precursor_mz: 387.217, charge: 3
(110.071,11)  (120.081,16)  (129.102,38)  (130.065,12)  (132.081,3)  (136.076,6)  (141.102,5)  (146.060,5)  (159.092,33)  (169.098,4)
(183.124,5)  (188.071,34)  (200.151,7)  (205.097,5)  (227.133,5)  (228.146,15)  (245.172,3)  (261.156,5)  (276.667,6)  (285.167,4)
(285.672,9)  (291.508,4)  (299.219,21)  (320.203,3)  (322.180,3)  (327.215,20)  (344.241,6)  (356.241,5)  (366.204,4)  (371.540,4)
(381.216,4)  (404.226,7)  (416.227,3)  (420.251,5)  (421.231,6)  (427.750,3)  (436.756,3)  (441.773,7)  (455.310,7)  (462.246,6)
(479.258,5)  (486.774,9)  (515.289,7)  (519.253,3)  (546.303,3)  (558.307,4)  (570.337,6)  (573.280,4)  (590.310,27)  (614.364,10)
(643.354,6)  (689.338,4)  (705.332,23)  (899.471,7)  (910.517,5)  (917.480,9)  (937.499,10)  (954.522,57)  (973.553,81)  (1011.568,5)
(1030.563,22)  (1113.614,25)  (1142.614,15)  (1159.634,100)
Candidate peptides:
  RAVKDQRTW: secure, 99%
Mods: none; Cleavages seen: 7 of 8; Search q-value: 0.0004; Source protein: Protein-arginine deiminase type-4 (PADI4, Q9UM07); Residues whose order the peaks leave open: R1-A2
Explained peaks:
159.092 immonium W
200.151 a2
205.097 y1
228.146 b2
276.667 b5-H2O++
285.672 b5++
299.219 a3
327.215 b3
381.216 parent-H2O+++
427.750 b7++
455.310 b4
462.246 y3
570.337 b5
573.280 y4-NH3
590.310 y4
705.332 y5
1159.634 parent

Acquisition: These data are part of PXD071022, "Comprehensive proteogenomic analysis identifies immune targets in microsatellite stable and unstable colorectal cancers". Organism(s): Homo sapiens. Sample conditions: material: primary tumor tissue (colon); clinical group: colorectal adenocarcinoma; extract: HLA class I peptides (W6/32 immunoprecipitation). Digestion protocol: none (no protease). Instrument: Orbitrap Ascend.